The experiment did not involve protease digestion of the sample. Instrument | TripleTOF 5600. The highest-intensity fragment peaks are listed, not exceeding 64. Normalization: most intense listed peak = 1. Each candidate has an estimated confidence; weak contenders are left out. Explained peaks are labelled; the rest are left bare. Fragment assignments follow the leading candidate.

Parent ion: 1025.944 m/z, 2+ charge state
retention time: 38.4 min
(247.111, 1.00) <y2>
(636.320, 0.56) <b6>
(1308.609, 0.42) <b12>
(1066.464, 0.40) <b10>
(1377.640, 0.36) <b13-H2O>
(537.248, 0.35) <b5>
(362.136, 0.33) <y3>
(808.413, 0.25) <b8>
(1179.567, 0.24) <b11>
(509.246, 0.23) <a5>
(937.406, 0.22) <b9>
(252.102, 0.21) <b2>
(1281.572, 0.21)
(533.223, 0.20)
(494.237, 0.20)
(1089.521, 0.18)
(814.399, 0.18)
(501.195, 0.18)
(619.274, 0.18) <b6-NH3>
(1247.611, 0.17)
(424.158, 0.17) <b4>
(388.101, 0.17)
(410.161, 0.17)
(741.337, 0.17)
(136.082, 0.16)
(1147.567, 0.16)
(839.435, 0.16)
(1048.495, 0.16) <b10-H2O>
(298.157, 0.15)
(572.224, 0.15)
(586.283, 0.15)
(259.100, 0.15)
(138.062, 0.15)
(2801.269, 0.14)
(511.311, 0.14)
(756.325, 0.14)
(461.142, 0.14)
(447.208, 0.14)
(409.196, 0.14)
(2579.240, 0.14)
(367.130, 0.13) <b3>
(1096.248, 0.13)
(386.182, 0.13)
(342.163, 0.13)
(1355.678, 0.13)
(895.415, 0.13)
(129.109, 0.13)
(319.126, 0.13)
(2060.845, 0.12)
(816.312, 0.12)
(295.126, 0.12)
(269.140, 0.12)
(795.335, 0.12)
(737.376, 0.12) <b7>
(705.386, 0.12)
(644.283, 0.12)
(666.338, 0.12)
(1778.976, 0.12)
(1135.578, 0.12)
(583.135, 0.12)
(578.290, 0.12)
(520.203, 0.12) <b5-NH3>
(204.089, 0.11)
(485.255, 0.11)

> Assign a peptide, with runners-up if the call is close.
NHDGIVTAEELESYMDPM 99%

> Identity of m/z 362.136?
At m/z 362.136 the ion is y3, which denotes the last 3 residues (DPM), charge 1+.